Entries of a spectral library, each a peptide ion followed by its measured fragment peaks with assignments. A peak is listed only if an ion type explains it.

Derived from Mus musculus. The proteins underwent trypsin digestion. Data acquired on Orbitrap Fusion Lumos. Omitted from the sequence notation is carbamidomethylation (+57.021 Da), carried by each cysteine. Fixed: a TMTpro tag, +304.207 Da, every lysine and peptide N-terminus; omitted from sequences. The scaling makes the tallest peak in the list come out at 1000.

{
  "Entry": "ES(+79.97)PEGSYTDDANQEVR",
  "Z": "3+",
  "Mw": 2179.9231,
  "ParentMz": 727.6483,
  "mz": [136.0756,175.1188,217.0817,237.1233,265.1180,274.1872,305.2144,332.1090,403.2299,434.2567,503.2784,600.3311,601.2547,628.3048,645.3312,716.3682,729.3738,786.3951,814.3692,827.3497,831.3953,873.4258,884.3716,929.3960,946.4216,953.3927,1030.4487,1047.4686,1192.5186,1210.5326,1297.5641,1336.5710,1354.5844],
  "intensity": [855,396,63,59,74,328,180,52,129,211,805,344,67,95,327,654,587,341,69,217,671,260,70,62,883,328,77,1000,70,218,80,67,138],
  "assignment": ["imm Y","y1","TD internal","YT-CO internal","YT internal","y2","intact tag","TDD internal","y3","b1","b2-H3PO4","b3-H3PO4","b2","y5-NH3","y5","y6","b4-H3PO4","b5-H3PO4","y7-NH3","b4","y7","b6-H3PO4","b5","y8-NH3","y8","b6-H2O","y9-NH3","y9","y10-H2O","y10","y11","y12-H2O","y12"]
}
Estimated probability: 99%

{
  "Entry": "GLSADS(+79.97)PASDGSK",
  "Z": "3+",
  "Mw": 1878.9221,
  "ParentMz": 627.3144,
  "mz": [305.2144,362.2360,447.3248,451.3199,475.3199,538.3519,544.3412,562.3517,577.3630,595.3733,605.3939,615.3779,633.3890,692.3892,710.3997,748.4156,779.4222,797.4310,817.4368,850.4582,868.4683,914.4901,985.5266,1072.5579],
  "intensity": [182,115,68,854,286,240,202,577,71,626,120,220,721,55,394,192,113,596,1000,67,116,394,115,95],
  "assignment": ["intact tag","b1","a2","y1","b2","y2","b3-H2O","b3","y3-H2O","y3","a4","b4-H2O","b4","y4-H2O","y4","b5","y5-H2O","y5","b6-H3PO4","y6-H2O","y6","b7-H3PO4","b8-H3PO4","b9-H3PO4"]
}
Estimated probability: 99%

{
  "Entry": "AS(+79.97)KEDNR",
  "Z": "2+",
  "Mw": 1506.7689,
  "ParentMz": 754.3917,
  "mz": [175.1187,272.1350,289.1616,305.2143,348.2561,376.2513,404.1886,445.2725,533.2322,561.3235,705.4025,965.5266,1006.6178,1034.5514,1121.6420],
  "intensity": [40,36,282,22,38,35,24,19,11,13,1000,43,13,21,125],
  "assignment": ["y1","y2-NH3","y2","intact tag","a1","b1","y3","b2-H3PO4","y4","b5-H3PO4²⁺","parent-H3PO4²⁺","y5","b4-H3PO4","y6-H3PO4","b5-H3PO4"]
}
Estimated probability: 99%

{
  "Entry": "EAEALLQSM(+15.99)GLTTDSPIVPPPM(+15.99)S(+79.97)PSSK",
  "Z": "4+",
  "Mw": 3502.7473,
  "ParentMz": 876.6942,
  "mz": [183.1487,185.0915,211.1435,235.0741,292.0955,305.2137,310.2122,434.2567,451.3195,505.2938,538.3515,625.3843,634.3363,705.3734,722.4364,790.4617,791.4580,818.4575,931.5414,1035.5459,1059.5999,1069.5239,1128.6202,1132.5986,1133.5220,1146.6331,1166.5770,1229.6514,1230.5745,1263.6305,1275.6566,1293.6658,1309.6178,1327.6284,1332.6722,1350.6885,1399.7719,1463.7749,1564.8224],
  "intensity": [114,52,102,43,85,45,46,108,239,71,102,43,185,638,430,59,323,1000,752,156,452,81,125,316,151,217,183,851,226,308,83,48,53,768,38,154,51,70,54],
  "assignment": ["PI-CO internal","SP internal","PI internal","SM(+15.99) internal","SM(+15.99)G internal","intact tag","PIV internal","b1","y1","b2","y2","y3","b3","b4","y4","a5","y5-H3PO4","b5","b6","y7-H3PO4","b7","y7-CH4SO","b8-H2O","y8-H3PO4","y7","b8","y8-CH4SO","y9-H3PO4","y8","y9-CH4SO","b9-H2O","b9","y9-H2O","y9","b10-H2O","b10","b11-CH4SO","b11","b12"]
}
Estimated probability: 99%

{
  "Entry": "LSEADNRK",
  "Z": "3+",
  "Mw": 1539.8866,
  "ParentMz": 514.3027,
  "mz": [305.2141,361.2350,418.2982,451.3196,454.2678,634.3718,820.4366],
  "intensity": [687,963,209,1000,120,217,452],
  "assignment": ["intact tag","y3²⁺","b1","y1","y5²⁺","b3","b5"]
}
Estimated probability: 95%

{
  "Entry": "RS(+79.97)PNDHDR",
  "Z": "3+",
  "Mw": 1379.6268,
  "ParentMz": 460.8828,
  "mz": [110.0711,112.0868,158.0923,175.1188,231.1612,253.0937,265.6718,273.1190,290.1457,305.2141,314.6602,409.1937,410.1779,427.2042,428.2235,428.7329,477.7204,542.2307,579.2149,656.2734,735.3150,736.2995,753.3256,822.3470],
  "intensity": [219,157,77,1000,344,164,588,60,93,76,223,73,81,836,355,128,86,98,77,89,83,76,603,158],
  "assignment": ["imm H","imm R-NH3","y1-NH3","y1","b1²⁺","DH internal","b2-H3PO4²⁺","y2-NH3","y2","intact tag","b2²⁺","y3-H2O","y3-NH3","y3","parent-H3PO4³⁺","b5-H3PO4²⁺","b5²⁺","y4","PNDHD internal","y5","y6-H2O","y6-NH3","y6","y7-H3PO4"]
}
Estimated probability: 99%